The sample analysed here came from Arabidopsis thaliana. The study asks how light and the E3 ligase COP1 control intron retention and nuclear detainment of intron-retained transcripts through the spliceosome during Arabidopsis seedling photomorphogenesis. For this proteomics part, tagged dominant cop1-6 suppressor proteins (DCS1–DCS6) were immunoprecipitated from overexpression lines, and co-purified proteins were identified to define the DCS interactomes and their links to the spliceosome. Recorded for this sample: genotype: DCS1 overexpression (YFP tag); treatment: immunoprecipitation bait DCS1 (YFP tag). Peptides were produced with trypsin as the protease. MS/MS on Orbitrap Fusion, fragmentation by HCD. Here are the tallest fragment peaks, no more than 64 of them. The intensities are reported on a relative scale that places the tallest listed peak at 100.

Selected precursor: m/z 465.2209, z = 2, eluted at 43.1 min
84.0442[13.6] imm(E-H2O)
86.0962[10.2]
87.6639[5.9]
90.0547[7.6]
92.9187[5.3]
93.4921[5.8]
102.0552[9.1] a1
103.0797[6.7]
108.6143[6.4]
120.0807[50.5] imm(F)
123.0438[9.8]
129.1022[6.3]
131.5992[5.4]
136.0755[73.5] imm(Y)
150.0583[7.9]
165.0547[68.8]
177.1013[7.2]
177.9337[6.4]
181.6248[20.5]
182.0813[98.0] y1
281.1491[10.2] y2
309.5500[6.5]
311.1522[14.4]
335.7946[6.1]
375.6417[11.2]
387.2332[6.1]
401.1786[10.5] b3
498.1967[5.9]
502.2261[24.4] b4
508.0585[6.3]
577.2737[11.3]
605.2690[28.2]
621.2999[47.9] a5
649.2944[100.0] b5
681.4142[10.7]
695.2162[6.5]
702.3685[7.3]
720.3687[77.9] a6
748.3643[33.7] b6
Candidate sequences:
#1 ERDTFVY	90%
Modifications: none
Formula: C42H60N10O14
Monoisotopic mass: 928.4290 Da
Precursor error: -1.9 ppm
Explained intensity: 65%
Backbone bonds with an ion: 4 of 6
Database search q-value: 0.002
Observed mass: 928.427 Da
Order taken from the database: E1-D3